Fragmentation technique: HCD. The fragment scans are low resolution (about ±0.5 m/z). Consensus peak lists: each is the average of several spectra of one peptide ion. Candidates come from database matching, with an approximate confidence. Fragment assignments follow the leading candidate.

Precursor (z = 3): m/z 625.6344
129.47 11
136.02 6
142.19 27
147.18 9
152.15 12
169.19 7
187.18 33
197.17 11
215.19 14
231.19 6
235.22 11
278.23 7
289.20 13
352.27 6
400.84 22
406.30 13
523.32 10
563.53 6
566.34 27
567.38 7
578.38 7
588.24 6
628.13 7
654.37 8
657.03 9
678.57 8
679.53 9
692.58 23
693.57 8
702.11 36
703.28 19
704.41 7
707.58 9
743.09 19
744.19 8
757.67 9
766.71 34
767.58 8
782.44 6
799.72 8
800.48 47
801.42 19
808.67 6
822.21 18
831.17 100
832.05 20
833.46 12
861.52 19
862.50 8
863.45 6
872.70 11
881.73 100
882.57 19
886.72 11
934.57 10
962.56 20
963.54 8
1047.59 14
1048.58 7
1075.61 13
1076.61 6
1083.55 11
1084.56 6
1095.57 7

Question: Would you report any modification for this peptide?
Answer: Yes; carbamidomethylation on C12.

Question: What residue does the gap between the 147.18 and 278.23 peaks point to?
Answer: Observed difference: 131.05. Matching residue: methionine (M). Residue mass: 131.04.

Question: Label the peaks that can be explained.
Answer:
  136.02 Y immonium
  147.18 y1
  187.18 a2
  197.17 b2-H2O
  215.19 b2
  278.23 y2
  352.27 y6 2+
  400.84 y7 2+
  406.30 y4
  566.34 y5
  567.38 y5 isotope
  702.11 y12 2+
  766.71 y13 2+
  782.44 y7-H2O
  799.72 b14 2+
  800.48 y7
  801.42 y7 isotope
  831.17 y14 2+
  861.52 a7
  881.73 y15 2+
  1075.61 b9
  1076.61 b9 isotope
  1083.55 y10
  1084.56 y10 isotope

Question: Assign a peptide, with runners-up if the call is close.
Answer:
* LTEEYRPSVPHC(+57.02)GAMK - high

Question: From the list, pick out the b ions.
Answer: b2, b9 and b14.

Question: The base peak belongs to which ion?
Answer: The peak at m/z 881.73 is the ion y15 2+, which here means the last 15 residues (TEEYRPSVPHCGAMK), charge 2+.

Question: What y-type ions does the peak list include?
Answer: y1, y2, y4, y5, y6, y7, y10, y12, y13, y14 and y15.

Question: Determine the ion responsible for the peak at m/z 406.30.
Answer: Ion: y4. m/z: 406.30. Corresponds to the last 4 residues (GAMK), charge 1+.